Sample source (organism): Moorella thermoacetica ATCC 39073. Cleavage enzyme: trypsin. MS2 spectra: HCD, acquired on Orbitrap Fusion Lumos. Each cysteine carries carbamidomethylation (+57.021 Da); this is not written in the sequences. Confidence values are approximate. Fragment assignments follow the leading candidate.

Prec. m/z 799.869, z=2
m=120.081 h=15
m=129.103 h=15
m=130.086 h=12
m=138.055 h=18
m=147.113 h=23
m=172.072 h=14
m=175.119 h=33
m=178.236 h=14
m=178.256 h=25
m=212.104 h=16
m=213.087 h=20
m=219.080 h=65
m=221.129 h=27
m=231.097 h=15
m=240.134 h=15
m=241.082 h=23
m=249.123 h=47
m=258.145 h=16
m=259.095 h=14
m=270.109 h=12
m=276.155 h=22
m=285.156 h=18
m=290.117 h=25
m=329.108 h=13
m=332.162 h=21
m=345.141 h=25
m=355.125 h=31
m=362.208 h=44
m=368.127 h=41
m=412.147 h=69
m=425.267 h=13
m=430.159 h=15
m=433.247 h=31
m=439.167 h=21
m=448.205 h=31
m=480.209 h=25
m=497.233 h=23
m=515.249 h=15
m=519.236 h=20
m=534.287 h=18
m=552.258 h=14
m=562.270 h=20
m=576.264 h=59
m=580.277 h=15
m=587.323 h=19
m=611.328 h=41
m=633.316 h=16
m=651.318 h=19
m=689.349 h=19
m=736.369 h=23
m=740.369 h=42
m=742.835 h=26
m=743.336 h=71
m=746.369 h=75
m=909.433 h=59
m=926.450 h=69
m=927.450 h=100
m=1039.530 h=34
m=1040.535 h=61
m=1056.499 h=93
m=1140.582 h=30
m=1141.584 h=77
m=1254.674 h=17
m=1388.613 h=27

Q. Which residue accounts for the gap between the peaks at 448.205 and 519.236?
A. Gap 71.031: alanine (A), residue mass 71.037.

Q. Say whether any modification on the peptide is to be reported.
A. The answer is no.

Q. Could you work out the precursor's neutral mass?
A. 1597.723 Da = 2 × (m/z − 1.00728).

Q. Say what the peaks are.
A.
1056.499	y10
746.369	y8
412.147	b4-H2O
576.264	y6
909.433	y9
355.125	b3-H2O
448.205	y4
345.141	a3
241.082	b2-H2O
147.113	y1
276.155	y2
519.236	y5
689.349	y7
285.156	int. NGI
258.145	y2-H2O
231.097	a2
430.159	b4
120.081	F immonium
129.103	y1-H2O
259.095	b2
130.086	y1-NH3

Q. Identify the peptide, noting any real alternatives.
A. EENGIFYGLGAGDEK (confidence 99%)

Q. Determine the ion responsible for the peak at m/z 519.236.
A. Assignment for m/z 519.236: y5, i.e. the last 5 residues (AGDEK), charge 1+.

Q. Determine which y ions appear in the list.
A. y1, y2, y4, y5, y6, y7, y8, y9 and y10.

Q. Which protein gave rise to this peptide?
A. Peptidase dimerization (Moth_1646, Q2RHZ1), residues 101 to 115; the same sequence is also encoded elsewhere (other genes: 1).

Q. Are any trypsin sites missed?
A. None were missed.